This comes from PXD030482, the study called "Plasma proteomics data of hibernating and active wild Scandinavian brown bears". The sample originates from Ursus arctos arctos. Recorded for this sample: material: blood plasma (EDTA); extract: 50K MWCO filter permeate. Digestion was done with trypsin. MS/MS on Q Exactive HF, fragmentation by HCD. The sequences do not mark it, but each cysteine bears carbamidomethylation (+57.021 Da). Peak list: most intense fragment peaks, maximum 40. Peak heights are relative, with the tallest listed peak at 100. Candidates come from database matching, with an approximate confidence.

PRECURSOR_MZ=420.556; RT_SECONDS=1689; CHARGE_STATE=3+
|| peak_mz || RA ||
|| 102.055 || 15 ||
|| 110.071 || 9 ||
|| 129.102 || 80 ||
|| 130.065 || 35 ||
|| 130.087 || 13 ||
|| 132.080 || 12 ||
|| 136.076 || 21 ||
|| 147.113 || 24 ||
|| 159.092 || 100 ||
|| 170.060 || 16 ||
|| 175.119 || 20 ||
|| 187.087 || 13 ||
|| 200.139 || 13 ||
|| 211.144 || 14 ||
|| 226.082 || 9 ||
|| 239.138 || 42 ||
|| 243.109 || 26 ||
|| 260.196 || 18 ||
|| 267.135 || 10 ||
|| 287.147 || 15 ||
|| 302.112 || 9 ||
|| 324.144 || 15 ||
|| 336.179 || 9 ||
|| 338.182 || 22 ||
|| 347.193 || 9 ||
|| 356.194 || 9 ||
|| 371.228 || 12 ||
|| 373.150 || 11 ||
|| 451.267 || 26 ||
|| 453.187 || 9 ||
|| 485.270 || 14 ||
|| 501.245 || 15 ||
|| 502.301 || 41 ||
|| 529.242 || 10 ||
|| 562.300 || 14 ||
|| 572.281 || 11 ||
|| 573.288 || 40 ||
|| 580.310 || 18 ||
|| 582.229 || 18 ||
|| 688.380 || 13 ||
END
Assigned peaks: 147.113 y1, 260.196 y2, 502.301 y4, 688.380 y5, 200.139 b2, 501.245 b4, 572.281 b5, 129.102 y1-18, 130.087 y1-17, 371.228 y3-17, 485.270 y4-17, 336.179 y5-17^2, 356.194 int. NQL, 373.150 int. WDA, 159.092 imm(W)
Sequences that fit:
#1 AKWDAWNQLK (near certain, 99%)
Mods: none
Chemical formula: C59H86N16O15
Explained intensity: 46%
Backbone bonds with an ion: 6 of 9
Order not fixed by the main ion series: A1-K2, W3-D4, N7-Q8
Probably co-isolated: WHEEVEIYR [z=3] - 175.119 y1, 324.144 b2, 338.182 y2, 451.267 y3, 453.187 b3, 580.310 y4, 582.229 b4